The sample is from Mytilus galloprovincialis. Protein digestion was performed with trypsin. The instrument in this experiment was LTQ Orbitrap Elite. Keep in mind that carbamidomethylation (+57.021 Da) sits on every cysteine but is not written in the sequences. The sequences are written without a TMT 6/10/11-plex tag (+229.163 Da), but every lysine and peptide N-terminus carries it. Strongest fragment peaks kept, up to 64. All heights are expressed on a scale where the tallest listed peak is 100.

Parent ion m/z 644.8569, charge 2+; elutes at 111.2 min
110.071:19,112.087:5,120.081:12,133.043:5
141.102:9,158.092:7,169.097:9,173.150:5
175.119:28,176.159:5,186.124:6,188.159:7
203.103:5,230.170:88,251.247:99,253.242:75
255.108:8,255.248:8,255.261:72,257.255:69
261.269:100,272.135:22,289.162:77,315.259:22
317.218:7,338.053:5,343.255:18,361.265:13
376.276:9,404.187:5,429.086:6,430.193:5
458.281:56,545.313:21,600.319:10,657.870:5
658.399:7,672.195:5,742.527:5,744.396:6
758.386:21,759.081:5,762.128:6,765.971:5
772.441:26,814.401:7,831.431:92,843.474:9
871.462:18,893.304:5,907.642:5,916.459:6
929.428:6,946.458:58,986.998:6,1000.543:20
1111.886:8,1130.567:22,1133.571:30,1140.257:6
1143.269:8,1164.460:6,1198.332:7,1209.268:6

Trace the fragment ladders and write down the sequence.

The precursor ion at m/z 644.8569 carries charge 2+, so its neutral mass is 1287.699 Da.

y series read C-terminus first; origin at water plus a proton (19.018):
y1 175.119: +156.101 = R
y2 289.162: +114.043 = N
y3 404.187: +115.025 = D
y? 744.396: +340.209 = residues not identified by this step
y? 831.431: +87.035 = S
y? 946.458: +115.027 = perhaps D
The gap from the last y ion to the whole peptide (MH+) is 342.25, which corresponds to L/I with the terminal +229.16

b ladder, starting at 1.007 for a proton, read from the N-terminus:
b1 343.255: +342.248 = L/I with the terminal +229.16
b2 458.281: +115.026 = perhaps D
b3 545.313: +87.032 = S
b4 658.399: +113.086 = L/I
b5 772.441: +114.042 = N
b7 1000.543: +228.102 = maybe D + L/I, or E + V, or M + P, or N + N; order not shown
MH+ minus water minus the last b ion: 270.15 = maybe N + R; order not shown

From b 772.441, y 404.187 and the neutral mass: 113.09 = L/I

These singly charged ions give only part of the sequence: L[115.026]SLNLDNR. L is written for L/I.

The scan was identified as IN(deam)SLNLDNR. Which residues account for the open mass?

115.026 = N(deam) (calculated 115.027)
The whole peptide comes to 1287.699 Da, against 1287.699 measured.

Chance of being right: 0.99
Peaks accounted for:
831.43	y7+
230.17	tag ion
289.16	y2+
946.46	y8+
458.28	b2+
175.12	y1+
772.44	b5+
272.14	y2-NH3+
315.26	a1+
545.31	b3+
1000.54	b7+
343.26	b1+
658.40	b4+
814.40	y7-NH3+
158.09	y1-NH3+
929.43	y8-NH3+
744.40	y6+
404.19	y3+
430.19	N(deam)SLN internal
112.09	R-NH3 immonium